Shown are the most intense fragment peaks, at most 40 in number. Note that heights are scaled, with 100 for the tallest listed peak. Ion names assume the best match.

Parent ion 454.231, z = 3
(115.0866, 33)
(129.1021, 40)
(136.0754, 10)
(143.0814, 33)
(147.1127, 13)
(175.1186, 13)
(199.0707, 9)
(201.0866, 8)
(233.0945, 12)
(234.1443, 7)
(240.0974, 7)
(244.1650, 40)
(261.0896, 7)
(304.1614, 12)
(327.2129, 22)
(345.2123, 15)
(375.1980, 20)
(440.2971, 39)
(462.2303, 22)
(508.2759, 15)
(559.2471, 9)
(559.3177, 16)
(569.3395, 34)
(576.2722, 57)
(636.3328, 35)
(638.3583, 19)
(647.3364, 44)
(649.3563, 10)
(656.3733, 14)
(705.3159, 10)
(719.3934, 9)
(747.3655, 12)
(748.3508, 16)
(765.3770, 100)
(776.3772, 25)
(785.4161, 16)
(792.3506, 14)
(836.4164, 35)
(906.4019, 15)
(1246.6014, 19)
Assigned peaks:
576.2722: y5
440.2971: b4
569.3395: b5
327.2129: b3
462.2303: y4
375.1980: y3
638.3583: b6-H2O
785.4161: b7
656.3733: b6
792.3506: y7
175.1186: y1
304.1614: y2
705.3159: y6
559.2471: y5-NH3
Hits:
* RAVIESENSAER (0.99)
Formula: C54H93N19O22 | Explained intensity: 34% | Backbone bonds with an ion: 9 of 11 | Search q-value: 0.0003 | Observed mass: 1359.671 Da | Residues whose order the peaks leave open: R1-V3

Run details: Proteins were proteolysed with trypsin. Data acquired on Orbitrap Fusion Lumos. These are deconvoluted peaks, so an ion of higher charge, the precursor included, can appear at its 1+ m/z.